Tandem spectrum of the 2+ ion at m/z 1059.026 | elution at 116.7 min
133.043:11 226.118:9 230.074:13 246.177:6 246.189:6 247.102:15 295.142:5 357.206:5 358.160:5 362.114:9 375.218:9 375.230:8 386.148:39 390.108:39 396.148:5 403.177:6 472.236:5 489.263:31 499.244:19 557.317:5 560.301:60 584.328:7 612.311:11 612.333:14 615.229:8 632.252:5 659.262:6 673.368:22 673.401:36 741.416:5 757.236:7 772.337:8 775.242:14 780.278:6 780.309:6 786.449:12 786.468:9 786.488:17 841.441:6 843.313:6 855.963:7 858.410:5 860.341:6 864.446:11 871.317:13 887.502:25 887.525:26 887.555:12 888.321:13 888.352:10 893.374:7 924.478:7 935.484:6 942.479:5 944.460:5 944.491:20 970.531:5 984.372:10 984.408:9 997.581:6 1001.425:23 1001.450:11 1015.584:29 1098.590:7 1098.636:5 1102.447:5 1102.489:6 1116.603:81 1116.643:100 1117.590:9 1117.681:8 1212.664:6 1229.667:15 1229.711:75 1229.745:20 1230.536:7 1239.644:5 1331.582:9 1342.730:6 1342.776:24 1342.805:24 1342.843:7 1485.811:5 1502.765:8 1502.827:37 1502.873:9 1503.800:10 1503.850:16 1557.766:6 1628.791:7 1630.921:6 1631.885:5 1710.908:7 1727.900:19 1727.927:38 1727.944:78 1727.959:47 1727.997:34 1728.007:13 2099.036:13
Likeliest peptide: DNC(cam)PQC(cam)LITQTLLANEVK
Confidence: confident, 99%
Lower-ranked matches: none
PTMs: carbamidomethylation on C3 and carbamidomethylation on C6 | Molecular formula: C88H149N25O31S2 | Backbone bonds with an ion: 14 of 17 | Source protein: Uncharacterized protein (D915_008997, A0A4E0RGI9) | Protein positions: 43-60 | Precursor neutral mass: 2116.037 Da | Residues whose order the peaks leave open: D1-N2, P4-Q5, V17-K18
Marked peaks:
m/z 133.043: imm(C(cam))
m/z 226.118: internal PQ
m/z 230.074: b2
m/z 246.177: y2
m/z 362.114: a3
m/z 375.230: y3
m/z 386.148: internal C(cam)PQ
m/z 390.108: b3
m/z 472.236: y4-NH3
m/z 489.263: y4
m/z 560.301: y5
m/z 615.229: b5
m/z 673.401: y6
m/z 757.236: b6-H2O
m/z 775.242: b6
m/z 786.468: y7
m/z 855.963: y15-NH3²⁺
m/z 860.341: a7
m/z 871.317: b7-NH3
m/z 887.525: y8
m/z 888.321: b7
m/z 935.484: y16-H2O²⁺
m/z 944.491: y16²⁺
m/z 984.408: b8-NH3
m/z 997.581: y9-H2O
m/z 1001.425: b8
m/z 1015.584: y9
m/z 1098.636: y10-H2O
m/z 1102.447: b9
m/z 1116.643: y10
m/z 1212.664: y11-NH3
m/z 1229.711: y11
m/z 1230.536: b10
m/z 1331.582: b11
m/z 1342.805: y12
m/z 1485.811: y13-NH3
m/z 1502.827: y13
m/z 1557.766: b13
m/z 1628.791: b14
m/z 1710.908: y15-NH3
m/z 1727.944: y15

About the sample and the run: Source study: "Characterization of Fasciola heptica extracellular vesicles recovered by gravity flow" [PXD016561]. Species of origin: Fasciola hepatica. Conditions of this sample: material: extracellular vesicles from excretory-secretory products; time: adult stage, 5 h culture; extract: gravity flow dialysis isolation. The enzyme used for digestion was trypsin.